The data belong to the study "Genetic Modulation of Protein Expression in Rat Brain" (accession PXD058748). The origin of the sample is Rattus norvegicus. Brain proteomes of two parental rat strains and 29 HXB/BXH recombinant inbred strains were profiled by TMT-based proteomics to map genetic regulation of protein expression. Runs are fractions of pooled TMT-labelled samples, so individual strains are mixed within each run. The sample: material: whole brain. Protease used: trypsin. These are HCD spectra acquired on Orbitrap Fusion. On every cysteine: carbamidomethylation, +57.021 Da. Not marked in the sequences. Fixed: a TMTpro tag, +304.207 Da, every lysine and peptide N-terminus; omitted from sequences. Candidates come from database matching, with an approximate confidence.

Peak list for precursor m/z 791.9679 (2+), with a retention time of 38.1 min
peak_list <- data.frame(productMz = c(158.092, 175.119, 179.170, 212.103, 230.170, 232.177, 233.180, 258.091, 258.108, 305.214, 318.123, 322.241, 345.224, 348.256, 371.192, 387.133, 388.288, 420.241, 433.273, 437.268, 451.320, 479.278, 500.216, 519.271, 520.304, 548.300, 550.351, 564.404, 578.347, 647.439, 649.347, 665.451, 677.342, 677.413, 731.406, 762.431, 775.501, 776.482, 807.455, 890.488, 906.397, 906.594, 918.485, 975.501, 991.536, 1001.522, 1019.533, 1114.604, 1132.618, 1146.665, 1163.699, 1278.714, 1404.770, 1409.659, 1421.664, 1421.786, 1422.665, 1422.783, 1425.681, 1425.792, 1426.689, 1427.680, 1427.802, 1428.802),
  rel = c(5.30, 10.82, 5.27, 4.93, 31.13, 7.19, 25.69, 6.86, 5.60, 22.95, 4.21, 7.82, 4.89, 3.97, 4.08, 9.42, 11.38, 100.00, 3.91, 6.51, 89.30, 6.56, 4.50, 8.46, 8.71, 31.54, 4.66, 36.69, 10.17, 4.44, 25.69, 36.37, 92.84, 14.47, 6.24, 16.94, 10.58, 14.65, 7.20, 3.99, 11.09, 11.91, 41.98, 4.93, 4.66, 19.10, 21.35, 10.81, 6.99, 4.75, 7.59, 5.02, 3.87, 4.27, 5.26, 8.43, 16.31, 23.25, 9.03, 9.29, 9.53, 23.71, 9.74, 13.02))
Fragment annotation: 258.108 internal QE | 305.214 whole tag | 371.192 internal QEI | 420.241 b1 | 451.320 y1 | 520.304 a2 | 548.300 b2 | 564.404 y2 | 647.439 y3-H2O | 649.347 a3 | 665.451 y3 | 677.342 b3 | 775.501 y4-H2O | 776.482 y4-NH3 | 890.488 a5 | 906.594 y5 | 918.485 b5 | 991.536 a6 | 1001.522 b6-H2O | 1019.533 b6 | 1114.604 b7-H2O | 1132.618 b7 | 1146.665 y7-NH3 | 1163.699 y7
Possible peptides:
1. DQEIQTLK (secure)
Chemical formula: C57[13C]14H121N13[15N]4O22 | Theoretical neutral mass: 1581.9223 Da | Backbone bonds with an ion: 6 of 7 | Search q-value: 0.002 | From protein: Homer protein homolog 3 (Homer3, Q9Z2X5) | Protein positions: 265-272 | Measured neutral mass: 1581.921 Da